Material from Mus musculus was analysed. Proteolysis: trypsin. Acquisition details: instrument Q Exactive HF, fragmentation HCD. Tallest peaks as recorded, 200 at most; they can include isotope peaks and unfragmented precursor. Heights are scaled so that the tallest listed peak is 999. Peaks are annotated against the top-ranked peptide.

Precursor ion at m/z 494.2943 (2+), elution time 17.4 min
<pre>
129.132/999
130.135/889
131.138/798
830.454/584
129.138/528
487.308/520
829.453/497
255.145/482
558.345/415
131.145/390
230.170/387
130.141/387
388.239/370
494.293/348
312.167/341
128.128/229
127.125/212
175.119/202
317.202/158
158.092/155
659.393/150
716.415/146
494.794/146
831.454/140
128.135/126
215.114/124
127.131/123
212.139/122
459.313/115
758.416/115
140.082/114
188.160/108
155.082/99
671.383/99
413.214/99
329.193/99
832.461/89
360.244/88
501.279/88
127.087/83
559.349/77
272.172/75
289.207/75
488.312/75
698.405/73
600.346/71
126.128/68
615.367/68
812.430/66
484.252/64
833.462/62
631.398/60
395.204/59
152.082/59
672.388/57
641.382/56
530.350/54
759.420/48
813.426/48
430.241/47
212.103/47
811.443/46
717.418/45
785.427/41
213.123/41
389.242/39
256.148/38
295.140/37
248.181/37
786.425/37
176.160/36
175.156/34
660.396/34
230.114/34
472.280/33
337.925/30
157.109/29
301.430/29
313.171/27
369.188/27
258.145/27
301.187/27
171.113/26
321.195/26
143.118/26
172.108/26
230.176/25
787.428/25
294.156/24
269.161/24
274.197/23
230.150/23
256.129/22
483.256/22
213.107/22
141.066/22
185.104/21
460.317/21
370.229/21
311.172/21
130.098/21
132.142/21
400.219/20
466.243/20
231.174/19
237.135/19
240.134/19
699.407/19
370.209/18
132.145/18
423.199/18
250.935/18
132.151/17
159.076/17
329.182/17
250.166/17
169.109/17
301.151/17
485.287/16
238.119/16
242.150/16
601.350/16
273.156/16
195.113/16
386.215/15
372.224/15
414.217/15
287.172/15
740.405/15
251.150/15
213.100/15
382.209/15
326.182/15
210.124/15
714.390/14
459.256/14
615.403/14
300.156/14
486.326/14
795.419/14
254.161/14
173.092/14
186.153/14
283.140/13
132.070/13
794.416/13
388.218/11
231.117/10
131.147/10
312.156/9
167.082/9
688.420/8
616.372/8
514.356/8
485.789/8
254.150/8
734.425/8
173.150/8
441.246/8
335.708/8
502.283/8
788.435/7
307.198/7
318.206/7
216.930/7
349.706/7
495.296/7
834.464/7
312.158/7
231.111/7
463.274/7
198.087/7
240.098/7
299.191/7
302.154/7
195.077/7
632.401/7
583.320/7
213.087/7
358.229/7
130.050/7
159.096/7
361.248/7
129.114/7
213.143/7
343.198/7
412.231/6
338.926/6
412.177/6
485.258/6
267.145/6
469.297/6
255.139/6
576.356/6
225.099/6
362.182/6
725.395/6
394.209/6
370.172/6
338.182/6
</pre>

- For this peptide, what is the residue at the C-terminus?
  Arginine, written R.

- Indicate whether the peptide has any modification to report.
  Yes, it bears a TMT 6/10/11-plex tag on the N-terminus.

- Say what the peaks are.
  tag reporter	126.128
internal-GP-CO	127.087
tag reporter	127.125
tag reporter	127.131
tag reporter	128.128
tag reporter	128.135
imm R	129.114
tag reporter	129.132
tag reporter	129.138
tag reporter	130.135
tag reporter	130.141
tag reporter	131.138
tag reporter	131.145
tag reporter	131.147
internal-TG-H2O	141.066
internal-AV-CO	143.118
internal-GP	155.082
y1-H2O+	157.109
y1-NH3+	158.092
internal-TG	159.076
y1-NH3+ 13C	159.096
internal-AV	171.113
internal-AT	173.092
y1+	175.119
internal-ATG-H2O	212.103
internal-ATG	230.114
cleaved tag	230.170
internal-TGP-H2O	238.119
internal-AVA	242.150
y2-H2O+	254.161
y2-NH3+	255.145
internal-TGP	256.129
y2-NH3+ 13C	256.148
y2+	272.172
a1+	289.207
y3-NH3+	312.167
y3-NH3+ 13C	313.171
b1+	317.202
b1+ 13C	318.206
internal-VATG	329.182
y3+	329.193
internal-AVAT	343.198
a2+	360.244
a2+ 13C	361.248
b2-H2O+	370.229
b2+	388.239
b2+ 13C	389.242
y4-H2O+	412.231
y4-NH3+	413.214
y4-NH3+ 13C	414.217
y4+	430.241
a3+	459.313
a3+ 13C	460.317
b3-H2O+	469.297
y5-NH3+	484.252
y5-NH3+ 13C	485.258
precursor-H2O++	485.287
precursor-H2O++ 13C	485.789
b3+	487.308
b3+ 13C	488.312
precursor++	494.293
precursor++ 13C	494.794
precursor++ 13C2	495.296
y5+	501.279
y5+ 13C	502.283
a4+	530.350
b4+	558.345
b4+ 13C	559.349
y6-NH3+	583.320
y6+	600.346
y6+ 13C	601.350
a5+	631.398
a5+ 13C	632.401
b5-H2O+	641.382
b5+	659.393
b5+ 13C	660.396
y7+	671.383
y7+ 13C	672.388
a6+	688.420
b6-H2O+	698.405
b6-H2O+ 13C	699.407
b6+	716.415
b6+ 13C	717.418

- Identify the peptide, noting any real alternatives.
    [TMT6plex]-SAVATGPR [firm]

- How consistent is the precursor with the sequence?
  A theoretical m/z of 494.2929 puts the error at +2.9 ppm.

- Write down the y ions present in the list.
  y1, y2, y3, y4, y5, y6 and y7.